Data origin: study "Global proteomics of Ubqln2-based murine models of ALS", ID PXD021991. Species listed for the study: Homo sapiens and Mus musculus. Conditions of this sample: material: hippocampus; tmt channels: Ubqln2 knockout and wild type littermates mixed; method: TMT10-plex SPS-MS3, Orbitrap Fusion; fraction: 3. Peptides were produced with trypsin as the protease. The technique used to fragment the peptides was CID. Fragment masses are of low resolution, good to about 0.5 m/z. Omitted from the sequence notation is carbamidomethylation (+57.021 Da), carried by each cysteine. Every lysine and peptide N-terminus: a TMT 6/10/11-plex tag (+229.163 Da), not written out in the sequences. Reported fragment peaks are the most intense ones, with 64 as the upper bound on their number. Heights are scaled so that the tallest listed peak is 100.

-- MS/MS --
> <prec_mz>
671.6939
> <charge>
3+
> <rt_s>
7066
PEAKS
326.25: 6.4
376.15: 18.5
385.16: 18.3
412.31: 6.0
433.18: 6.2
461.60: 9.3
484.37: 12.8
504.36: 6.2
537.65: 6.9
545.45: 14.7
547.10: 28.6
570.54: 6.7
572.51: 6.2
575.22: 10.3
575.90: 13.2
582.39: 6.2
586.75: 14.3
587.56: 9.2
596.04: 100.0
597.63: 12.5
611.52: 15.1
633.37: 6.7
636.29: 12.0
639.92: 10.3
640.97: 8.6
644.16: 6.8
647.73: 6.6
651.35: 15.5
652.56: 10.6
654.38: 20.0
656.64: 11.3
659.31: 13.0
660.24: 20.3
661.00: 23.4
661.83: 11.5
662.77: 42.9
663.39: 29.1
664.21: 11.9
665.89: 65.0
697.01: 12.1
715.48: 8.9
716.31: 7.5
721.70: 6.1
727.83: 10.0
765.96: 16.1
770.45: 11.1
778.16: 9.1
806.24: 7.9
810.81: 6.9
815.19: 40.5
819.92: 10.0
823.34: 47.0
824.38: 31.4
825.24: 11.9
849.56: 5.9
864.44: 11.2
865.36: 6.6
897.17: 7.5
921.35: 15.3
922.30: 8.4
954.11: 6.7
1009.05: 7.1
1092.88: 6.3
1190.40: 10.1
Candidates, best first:
1. NTNSSMGPATPLEVPLR 0.90
Molecular formula: C83[13C]4H146N23[15N]O28S; Calculated mass: 2012.0564 Da; Bonds covered: 8 of 16; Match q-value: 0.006; Protein: Tudor and KH domain-containing protein (Tdrkh, Q80VL1); Protein positions: 239-255; Taxon: Mus musculus
Peak annotations:
- y3, 385.16
- y7²⁺, 412.31
- y4, 484.37
- b9²⁺, 545.45
- y10²⁺, 547.10
- y11²⁺, 575.22
- b10-H2O²⁺, 586.75
- b10²⁺, 596.04
- b11²⁺, 644.16
- p-H2O³⁺, 665.89
- y14²⁺, 727.83
- b14²⁺, 815.19
- y7, 823.34
- y7 isotope, 824.38
- b6, 864.44
- b6 isotope, 865.36
- b7, 921.35
- b7 isotope, 922.30
- b10, 1190.40